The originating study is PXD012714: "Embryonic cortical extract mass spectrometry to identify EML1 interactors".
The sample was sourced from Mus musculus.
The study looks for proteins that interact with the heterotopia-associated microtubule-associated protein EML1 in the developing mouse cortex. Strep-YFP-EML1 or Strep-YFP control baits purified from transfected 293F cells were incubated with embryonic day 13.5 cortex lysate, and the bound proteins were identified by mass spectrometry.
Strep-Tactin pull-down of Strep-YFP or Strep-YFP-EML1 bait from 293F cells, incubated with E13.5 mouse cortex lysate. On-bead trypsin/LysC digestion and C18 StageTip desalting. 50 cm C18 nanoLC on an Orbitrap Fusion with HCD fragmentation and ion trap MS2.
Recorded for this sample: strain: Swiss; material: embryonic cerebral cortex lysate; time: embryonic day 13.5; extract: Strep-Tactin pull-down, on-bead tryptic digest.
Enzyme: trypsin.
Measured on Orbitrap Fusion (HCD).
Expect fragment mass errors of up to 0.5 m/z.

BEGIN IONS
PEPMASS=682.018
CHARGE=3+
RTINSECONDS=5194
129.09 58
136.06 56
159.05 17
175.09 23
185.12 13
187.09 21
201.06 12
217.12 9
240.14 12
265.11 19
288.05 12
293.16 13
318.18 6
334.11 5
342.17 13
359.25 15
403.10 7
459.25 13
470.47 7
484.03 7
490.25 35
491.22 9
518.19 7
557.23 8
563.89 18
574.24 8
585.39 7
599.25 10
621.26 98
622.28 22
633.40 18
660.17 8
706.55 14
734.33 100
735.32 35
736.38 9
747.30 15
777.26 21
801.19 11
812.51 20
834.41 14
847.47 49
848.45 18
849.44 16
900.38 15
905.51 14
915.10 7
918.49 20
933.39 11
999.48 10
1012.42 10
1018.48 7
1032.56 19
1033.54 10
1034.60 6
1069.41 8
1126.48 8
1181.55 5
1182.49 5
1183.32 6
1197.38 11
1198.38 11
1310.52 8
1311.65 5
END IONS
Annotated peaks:
175.09 → y1+
288.05 → y2+
359.25 → y3+
490.25 → y4+
621.26 → y5+
734.33 → y6+
847.47 → y7+
918.49 → y8+
1032.56 → y9+
812.51 → y14++
293.16 → b2+
518.19 → b4+
1012.42 → b8+
1126.48 → b9+
563.89 → b9++
1197.38 → b10+
599.25 → b10++
1310.52 → b11+
342.17 → y3-NH3+
706.55 → y12-H2O++
403.10 → b3-H2O+
834.41 → b14-H2O++
265.11 → a2+
136.06 → immonium Y
491.22 → y4+ 13C
622.28 → y5+ 13C
735.32 → y6+ 13C
848.45 → y7+ 13C
1033.54 → y9+ 13C
1311.65 → b11+ 13C
Sequence: YEKPPFSYNALIMMAIR [very high, 99%]
Mods: none
Chemical formula: C95H146N22O24S2
Theoretical neutral mass: 2043.0322 Da
Bonds covered: 12 of 16
Protein's organism: Mus musculus